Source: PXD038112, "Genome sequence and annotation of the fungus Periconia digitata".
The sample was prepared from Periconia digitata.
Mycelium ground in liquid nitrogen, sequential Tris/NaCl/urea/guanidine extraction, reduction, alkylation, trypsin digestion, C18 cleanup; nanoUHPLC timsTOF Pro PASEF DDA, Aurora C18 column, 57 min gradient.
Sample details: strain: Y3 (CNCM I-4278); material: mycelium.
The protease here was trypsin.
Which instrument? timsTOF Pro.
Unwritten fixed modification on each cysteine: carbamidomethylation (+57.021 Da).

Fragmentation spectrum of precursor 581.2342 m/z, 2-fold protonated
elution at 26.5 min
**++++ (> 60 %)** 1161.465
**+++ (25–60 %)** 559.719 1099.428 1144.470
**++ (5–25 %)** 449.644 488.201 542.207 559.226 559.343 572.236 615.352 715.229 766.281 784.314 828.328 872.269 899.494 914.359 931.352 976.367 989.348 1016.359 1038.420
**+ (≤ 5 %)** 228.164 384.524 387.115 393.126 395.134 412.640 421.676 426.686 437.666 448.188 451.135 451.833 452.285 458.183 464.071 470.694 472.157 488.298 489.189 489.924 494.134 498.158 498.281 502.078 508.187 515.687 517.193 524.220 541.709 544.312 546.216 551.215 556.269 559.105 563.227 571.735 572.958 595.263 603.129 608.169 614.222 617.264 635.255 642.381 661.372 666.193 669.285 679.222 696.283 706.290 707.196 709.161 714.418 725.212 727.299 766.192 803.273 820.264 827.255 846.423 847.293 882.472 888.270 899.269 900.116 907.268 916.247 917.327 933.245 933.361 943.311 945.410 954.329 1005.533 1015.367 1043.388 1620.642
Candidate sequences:
#1 ADFDTALEVK and an iron(III) ion in place of three protons (+52.911 Da), position not fixed by the fragments - 0.40
Neutral mass: 1160.454 Da
Labelled peaks: 1161.47 prec, 559.34 y(5), 572.24 prec-H2O++, 488.20 y(8)++, 828.33 y(7), 502.08 b(4), 603.13 b(5), 1015.37 b(9), 642.38 y(6)-H2O